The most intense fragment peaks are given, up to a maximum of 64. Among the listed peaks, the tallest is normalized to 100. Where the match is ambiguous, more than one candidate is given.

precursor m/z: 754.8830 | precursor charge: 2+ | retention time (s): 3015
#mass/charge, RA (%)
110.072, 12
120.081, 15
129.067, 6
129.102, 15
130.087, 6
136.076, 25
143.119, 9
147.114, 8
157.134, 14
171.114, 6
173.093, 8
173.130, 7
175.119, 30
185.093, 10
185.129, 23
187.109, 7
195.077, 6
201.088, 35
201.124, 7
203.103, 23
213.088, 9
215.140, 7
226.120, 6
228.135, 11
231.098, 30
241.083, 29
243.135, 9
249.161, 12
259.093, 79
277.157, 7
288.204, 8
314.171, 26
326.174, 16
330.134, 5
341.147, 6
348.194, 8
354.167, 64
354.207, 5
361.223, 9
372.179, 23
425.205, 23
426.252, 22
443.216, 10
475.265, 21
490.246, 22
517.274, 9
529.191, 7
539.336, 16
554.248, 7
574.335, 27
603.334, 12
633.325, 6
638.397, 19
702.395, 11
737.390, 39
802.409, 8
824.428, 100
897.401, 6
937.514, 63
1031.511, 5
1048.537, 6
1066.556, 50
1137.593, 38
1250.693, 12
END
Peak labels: y1 +R = 175.12; y3 +SV = 361.22; y4 +N = 475.27; y5 +V = 574.34; y6 +Y = 737.39; y7 +S = 824.43; y8 +L = 937.51; y9 +E = 1066.56; y10 +A = 1137.59; y11 +L = 1250.69; b2 +EE = 259.09; b3 +L = 372.18; b4 +A = 443.22; y9-H2O = 1048.54; b2-H2O = 241.08; b3-H2O = 354.17; b4-H2O = 425.21; b5-H2O = 554.25; a2 = 231.10; int(LA-CO) = 157.13; int(AE-CO) = 173.09; int(LS-CO) = 173.13; int(LA) = 185.13; int(SV) = 187.11; int(AE) = 201.09; int(LS) = 201.12; int(EL-CO) = 215.14; int(EL) = 243.14; int(ELA) = 314.17; Imm-Y = 136.08
Putative peptide: EELAELSYVNSVR
P(correct): 99%
Modified residues: none; Calculated mass: 1507.7518 Da; Precursor error: -0.3 ppm; Explained intensity: 70%; Cleavages seen: 10 of 12; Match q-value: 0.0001; Observed mass: 1507.751 Da

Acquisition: Sample conditions: organism: Arabidopsis thaliana; strain: Columbia; material: submerged culture medium; genotype: wild type; medium: B5 liquid medium with 1% sucrose; extract: Lys-C/trypsin digest. Proteins were proteolysed with trypsin. Recorded with HCD fragmentation (instrument: Q Exactive).